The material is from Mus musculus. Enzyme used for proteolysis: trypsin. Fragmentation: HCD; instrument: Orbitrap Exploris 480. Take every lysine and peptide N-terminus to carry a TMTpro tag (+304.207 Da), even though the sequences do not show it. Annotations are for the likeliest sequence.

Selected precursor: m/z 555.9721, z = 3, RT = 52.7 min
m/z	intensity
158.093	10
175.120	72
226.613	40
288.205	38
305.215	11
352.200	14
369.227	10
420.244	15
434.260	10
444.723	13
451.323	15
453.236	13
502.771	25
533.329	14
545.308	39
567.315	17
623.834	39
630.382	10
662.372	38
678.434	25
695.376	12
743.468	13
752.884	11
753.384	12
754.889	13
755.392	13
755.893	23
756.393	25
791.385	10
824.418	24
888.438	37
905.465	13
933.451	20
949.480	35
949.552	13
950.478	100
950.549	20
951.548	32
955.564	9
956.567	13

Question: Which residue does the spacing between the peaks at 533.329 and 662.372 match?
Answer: It works out to 129.043, which fits glutamate (E) (residue mass 129.043).

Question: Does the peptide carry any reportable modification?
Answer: None.

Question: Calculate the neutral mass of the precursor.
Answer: The neutral mass is 1664.894 Da, from (m/z − 1.00728) × 3.

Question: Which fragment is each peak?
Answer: 175.120 (y1), 623.834 (y10++), 662.372 (b3), 888.438 (y7-NH3), 502.771 (y8++), 420.244 (b1), 533.329 (b2), 453.236 (y7++), 444.723 (y7-NH3++), 905.465 (y7), 305.215 (whole tag), 158.093 (y1-NH3), 791.385 (y6-NH3)

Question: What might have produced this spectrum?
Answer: DLEVPGYRQER
Estimated probability: 99%
Probably co-isolated: EPVLPPR [z=2] - 369.227 (y3), 630.382 (b3), 678.434 (y6), 743.468 (b4)